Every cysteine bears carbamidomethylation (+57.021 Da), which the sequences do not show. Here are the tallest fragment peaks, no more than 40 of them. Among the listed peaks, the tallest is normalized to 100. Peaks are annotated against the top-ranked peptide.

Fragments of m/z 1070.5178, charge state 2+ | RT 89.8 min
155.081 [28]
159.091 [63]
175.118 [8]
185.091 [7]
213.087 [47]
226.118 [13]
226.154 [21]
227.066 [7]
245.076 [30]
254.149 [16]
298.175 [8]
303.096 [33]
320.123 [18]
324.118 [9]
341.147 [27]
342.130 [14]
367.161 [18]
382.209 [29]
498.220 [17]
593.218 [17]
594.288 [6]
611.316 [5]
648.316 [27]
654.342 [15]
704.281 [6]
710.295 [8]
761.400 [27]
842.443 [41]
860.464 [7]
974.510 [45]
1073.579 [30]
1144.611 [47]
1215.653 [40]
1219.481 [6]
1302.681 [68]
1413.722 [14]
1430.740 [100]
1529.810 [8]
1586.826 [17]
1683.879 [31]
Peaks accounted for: {"175.118": "y1", "648.316": "y5", "761.400": "y6", "860.464": "y7", "974.510": "y8", "1073.579": "y9", "1144.611": "y10", "1215.653": "y11", "1302.681": "y12", "1430.740": "y13", "1529.810": "y14", "1586.826": "y15", "1683.879": "y16", "842.443": "y16²⁺", "245.076": "b2", "342.130": "b3", "710.295": "b7", "1413.722": "y13-NH3", "227.066": "b2-H2O", "324.118": "b3-H2O", "593.218": "b6-H2O", "155.081": "internal-PG", "185.091": "internal-DP-CO", "213.087": "internal-DP", "254.149": "internal-PGV", "367.161": "internal-PDPG", "382.209": "internal-PGVQ", "594.288": "internal-PDPGVQ"}
Likeliest peptide: EDPDPGVQSAAVNVICELAR
Estimated confidence: 99%
Formula: C89H146N26O33S; Explained intensity: 76%; Bonds covered: 15 of 19; Protein's organism: Homo sapiens

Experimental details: Sample: Homo sapiens. The sample: clinical group: rheumatoid arthritis; material: CD14+ monocytes; treatment: tocilizumab; time: 4 months; method: LC-MS/MS Q Exactive. Acquired with HCD fragmentation.